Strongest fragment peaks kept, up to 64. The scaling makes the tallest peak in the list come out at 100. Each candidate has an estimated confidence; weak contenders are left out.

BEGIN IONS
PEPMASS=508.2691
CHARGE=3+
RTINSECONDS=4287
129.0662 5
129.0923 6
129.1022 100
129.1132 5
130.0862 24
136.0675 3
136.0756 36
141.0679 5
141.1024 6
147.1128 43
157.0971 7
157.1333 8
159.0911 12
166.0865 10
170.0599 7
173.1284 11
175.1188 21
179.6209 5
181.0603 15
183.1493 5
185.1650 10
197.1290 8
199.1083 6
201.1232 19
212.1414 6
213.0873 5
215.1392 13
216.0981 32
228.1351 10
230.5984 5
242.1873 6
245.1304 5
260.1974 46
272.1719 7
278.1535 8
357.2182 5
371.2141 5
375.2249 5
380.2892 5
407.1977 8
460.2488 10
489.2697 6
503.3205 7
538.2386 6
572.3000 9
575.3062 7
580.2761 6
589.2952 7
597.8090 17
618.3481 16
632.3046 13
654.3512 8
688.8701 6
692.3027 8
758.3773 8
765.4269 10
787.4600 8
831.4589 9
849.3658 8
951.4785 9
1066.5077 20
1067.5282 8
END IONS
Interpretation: SQIKDWFDKDLK
Confidence: 0.99
Elemental formula: C70H107N17O21 | Precursor error: +1.8 ppm | Share of listed intensity explained: 53% | Backbone bonds with an ion: 10 of 11 | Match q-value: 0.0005
Peak identities:
m/z 147.1128: y1 +K
m/z 260.1974: y2 +L
m/z 375.2249: y3 +D
m/z 503.3205: y4 +K
m/z 618.3481: y5 +D
m/z 765.4269: y6 +F
m/z 951.4785: y7 +W
m/z 1066.5077: y8 +D
m/z 597.8090: y9^2 +K
m/z 654.3512: y10^2 +I
m/z 216.0981: b2 +SQ
m/z 572.3000: b5 +IKD
m/z 758.3773: b6 +W
m/z 632.3046: b10^2
m/z 129.1022: y1-H2O
m/z 130.0862: y1-NH3
m/z 242.1873: y2-H2O
m/z 357.2182: y3-H2O
m/z 589.2952: y9-NH3^2
m/z 159.0911: imm. W

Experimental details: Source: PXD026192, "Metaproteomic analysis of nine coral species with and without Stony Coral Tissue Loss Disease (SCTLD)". The sample: organism: Pseudodiploria clivosa; material: coral nubbin (tissue with skeleton). enzyme=trypsin. Spectra were acquired on Orbitrap Fusion Lumos.